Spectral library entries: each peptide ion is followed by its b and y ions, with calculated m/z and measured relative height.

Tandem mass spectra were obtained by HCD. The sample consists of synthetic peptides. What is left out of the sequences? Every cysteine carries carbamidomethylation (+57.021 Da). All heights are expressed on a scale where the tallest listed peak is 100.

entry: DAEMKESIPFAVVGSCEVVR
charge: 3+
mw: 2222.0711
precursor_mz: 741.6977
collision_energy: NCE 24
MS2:
175.119: I = 7 [y1]
187.071: I = 2 [b2]
274.187: I = 3 [y2]
316.114: I = 4 [b3]
373.256: I = 2 [y3]
375.184: I = 2 [y6++]
447.154: I = 2 [b4]
453.229: I = 16 [y8++]
501.234: I = 12 [b9++]
502.298: I = 3 [y4]
502.763: I = 4 [y9++]
538.282: I = 2 [y10++]
574.768: I = 10 [b10++]
610.287: I = 57 [b11++]
659.821: I = 27 [b12++]
660.342: I = 28 [y12++]
662.329: I = 9 [y5]
709.355: I = 6 [b13++]
737.866: I = 2 [b14++]
749.361: I = 21 [y6]
791.324: I = 2 [b7]
806.383: I = 100 [y7]
861.397: I = 2 [b16++]
904.408: I = 28 [b8]
905.451: I = 47 [y8]
1004.519: I = 10 [y9]
1075.556: I = 4 [y10]
1148.529: I = 4 [b10]
1219.566: I = 15 [b11]
1318.635: I = 6 [b12]
1319.678: I = 4 [y12]
$$$$

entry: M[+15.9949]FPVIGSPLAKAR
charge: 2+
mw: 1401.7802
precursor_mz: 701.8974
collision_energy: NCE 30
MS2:
175.119: I = 5 [y1]
246.156: I = 3 [y2]
295.111: I = 22 [b2]
374.251: I = 2 [y3]
392.164: I = 6 [b3]
400.243: I = 1 [y8++]
445.288: I = 2 [y4]
456.785: I = 11 [y9++]
491.232: I = 12 [b4]
506.319: I = 2 [y10++]
554.846: I = 100 [y11++]
604.316: I = 7 [b5]
628.380: I = 5 [y12++]
655.425: I = 17 [y6]
742.457: I = 10 [y7]
799.478: I = 70 [y8]
912.562: I = 46 [y9]
1011.631: I = 11 [y10]
1108.684: I = 69 [y11]
1255.752: I = 2 [y12]
$$$$

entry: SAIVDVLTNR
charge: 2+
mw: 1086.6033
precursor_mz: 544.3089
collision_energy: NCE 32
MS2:
159.076: I = 18 [b2]
175.119: I = 9 [y1]
272.160: I = 52 [b3]
289.162: I = 6 [y2]
371.229: I = 6 [b4]
390.210: I = 19 [y3]
486.256: I = 7 [b5]
503.294: I = 33 [y4]
585.324: I = 3 [b6]
602.362: I = 38 [y5]
717.389: I = 100 [y6]
816.457: I = 85 [y7]
929.541: I = 14 [y8]
$$$$

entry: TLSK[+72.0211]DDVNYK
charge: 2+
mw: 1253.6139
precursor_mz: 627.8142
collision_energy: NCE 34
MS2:
147.113: I = 27 [y1]
215.139: I = 31 [b2]
302.171: I = 3 [b3]
309.161: I = 5 [b5++]
310.176: I = 16 [y2]
424.219: I = 28 [y3]
477.232: I = 8 [y7++]
520.748: I = 6 [y8++]
523.287: I = 16 [y4]
638.314: I = 12 [y5]
753.341: I = 47 [y6]
953.457: I = 17 [y7]
1040.490: I = 100 [y8]
$$$$

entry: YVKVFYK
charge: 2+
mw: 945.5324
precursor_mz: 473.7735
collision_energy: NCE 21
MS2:
147.113: I = 13 [y1]
263.139: I = 34 [b2]
310.176: I = 5 [y2]
342.708: I = 12 [y5++]
391.234: I = 2 [b3]
392.242: I = 7 [y6++]
457.245: I = 8 [y3]
490.302: I = 5 [b4]
556.313: I = 19 [y4]
637.371: I = 5 [b5]
684.408: I = 100 [y5]
783.476: I = 13 [y6]
800.434: I = 12 [b6]
$$$$

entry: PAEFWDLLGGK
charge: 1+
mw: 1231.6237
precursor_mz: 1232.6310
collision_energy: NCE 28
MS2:
298.140: I = 19 [b3]
374.240: I = 16 [y4]
445.208: I = 36 [b4]
487.324: I = 46 [y5]
602.351: I = 42 [y6]
631.287: I = 16 [b5]
746.314: I = 100 [b6]
788.430: I = 24 [y7]
859.398: I = 75 [b7]
935.499: I = 33 [y8]
972.483: I = 73 [b8]
1029.504: I = 30 [b9]
1064.541: I = 17 [y9]
$$$$

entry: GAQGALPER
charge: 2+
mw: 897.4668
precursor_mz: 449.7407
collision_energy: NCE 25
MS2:
129.066: I = 18 [b2]
175.119: I = 6 [y1]
257.124: I = 18 [b3]
314.146: I = 6 [b4]
385.183: I = 8 [b5]
385.711: I = 24 [y7++]
401.214: I = 57 [y3]
421.230: I = 1 [y8++]
498.267: I = 6 [b6]
514.298: I = 29 [y4]
585.336: I = 21 [y5]
642.357: I = 100 [y6]
770.416: I = 7 [y7]
$$$$

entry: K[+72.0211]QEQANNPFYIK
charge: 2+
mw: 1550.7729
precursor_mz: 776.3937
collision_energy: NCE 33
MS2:
147.113: I = 41 [y1]
260.197: I = 32 [y2]
329.182: I = 92 [b2]
423.260: I = 37 [y3]
443.207: I = 12 [b7++]
458.225: I = 48 [b3]
491.733: I = 6 [b8++]
570.329: I = 7 [y4]
586.283: I = 8 [b4]
657.320: I = 7 [b5]
667.381: I = 82 [y5]
771.363: I = 5 [b6]
781.424: I = 26 [y6]
885.406: I = 18 [b7]
895.467: I = 28 [y7]
966.504: I = 48 [y8]
1094.563: I = 28 [y9]
1129.527: I = 5 [b9]
1223.605: I = 100 [y10]
1292.591: I = 8 [b10]
1351.664: I = 12 [y11]
$$$$

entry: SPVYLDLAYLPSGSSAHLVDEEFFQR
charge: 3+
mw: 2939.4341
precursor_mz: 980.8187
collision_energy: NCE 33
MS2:
175.119: I = 9 [y1]
185.092: I = 26 [b2]
284.160: I = 42 [b3]
303.178: I = 3 [y2]
447.224: I = 22 [b4]
450.246: I = 4 [y3]
560.308: I = 8 [b5]
597.314: I = 9 [y4]
660.323: I = 6 [y10++]
675.335: I = 14 [b6]
695.841: I = 1 [y11++]
726.357: I = 7 [y5]
739.357: I = 6 [y12++]
782.873: I = 2 [y13++]
788.419: I = 5 [b7]
811.384: I = 6 [y14++]
854.900: I = 5 [y15++]
855.400: I = 29 [y6]
859.456: I = 5 [b8]
879.938: I = 1 [b17++]
903.426: I = 100 [y16++]
936.481: I = 1 [b18++]
959.968: I = 28 [y17++]
970.427: I = 22 [y7]
1022.519: I = 3 [b9]
1041.500: I = 13 [y18++]
1069.495: I = 30 [y8]
1077.019: I = 11 [y19++]
1133.561: I = 5 [y20++]
1135.603: I = 1 [b10]
1172.571: I = 1 [b22++]
1182.579: I = 26 [y9]
1191.074: I = 5 [y21++]
1247.616: I = 4 [y22++]
1319.638: I = 20 [y10]
1319.639: I = 20 [b24++]
1329.148: I = 1 [y23++]
1390.675: I = 8 [y11]
1477.707: I = 6 [y12]
1564.739: I = 4 [y13]
1621.760: I = 5 [y14]
1708.792: I = 5 [y15]
1805.845: I = 48 [y16]
1918.929: I = 4 [y17]
$$$$

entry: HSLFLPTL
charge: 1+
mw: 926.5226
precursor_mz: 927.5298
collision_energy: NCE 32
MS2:
225.098: I = 54 [b2]
233.150: I = 3 [y2]
330.202: I = 31 [y3]
338.182: I = 39 [b3]
443.286: I = 8 [y4]
485.251: I = 100 [b4]
598.335: I = 89 [b5]
695.388: I = 2 [b6]
796.435: I = 4 [b7]
$$$$

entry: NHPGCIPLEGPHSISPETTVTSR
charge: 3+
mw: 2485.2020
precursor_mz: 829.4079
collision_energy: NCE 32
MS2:
175.119: I = 4 [y1]
252.109: I = 98 [b2]
349.162: I = 2 [b3]
397.206: I = 2 [y7++]
406.183: I = 2 [b4]
655.309: I = 9 [b12++]
657.836: I = 2 [y12++]
664.362: I = 3 [y6]
679.298: I = 6 [b6]
698.825: I = 5 [b13++]
706.362: I = 5 [y13++]
734.873: I = 7 [y14++]
798.883: I = 4 [b15++]
799.394: I = 5 [y15++]
889.435: I = 2 [b8]
890.458: I = 29 [y8]
904.463: I = 49 [y17++]
961.005: I = 4 [y18++]
977.490: I = 35 [y9]
1018.477: I = 2 [b9]
1041.020: I = 2 [y19++]
1069.531: I = 11 [y20++]
1075.499: I = 2 [b10]
1090.574: I = 13 [y10]
1118.057: I = 100 [y21++]
1177.606: I = 18 [y11]
1314.665: I = 2 [y12]
1411.718: I = 7 [y13]
1468.739: I = 13 [y14]
1807.918: I = 6 [y17]
$$$$

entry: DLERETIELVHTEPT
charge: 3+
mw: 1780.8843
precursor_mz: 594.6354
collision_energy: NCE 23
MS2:
120.066: I = 2 [y1]
217.118: I = 53 [y2]
229.118: I = 4 [b2]
372.680: I = 5 [b6++]
398.714: I = 1 [y7++]
429.222: I = 3 [b7++]
463.235: I = 2 [y8++]
493.743: I = 7 [b8++]
519.777: I = 1 [y9++]
550.285: I = 3 [b9++]
584.267: I = 3 [y5]
643.305: I = 1 [b5]
668.349: I = 5 [b11++]
683.336: I = 6 [y6]
718.873: I = 4 [b12++]
744.352: I = 12 [b6]
777.394: I = 8 [y13++]
783.394: I = 100 [b13++]
796.420: I = 8 [y7]
831.920: I = 3 [b14++]
857.436: I = 7 [b7]
925.463: I = 10 [y8]
986.479: I = 6 [b8]
1099.563: I = 1 [b9]
1198.631: I = 1 [b10]
$$$$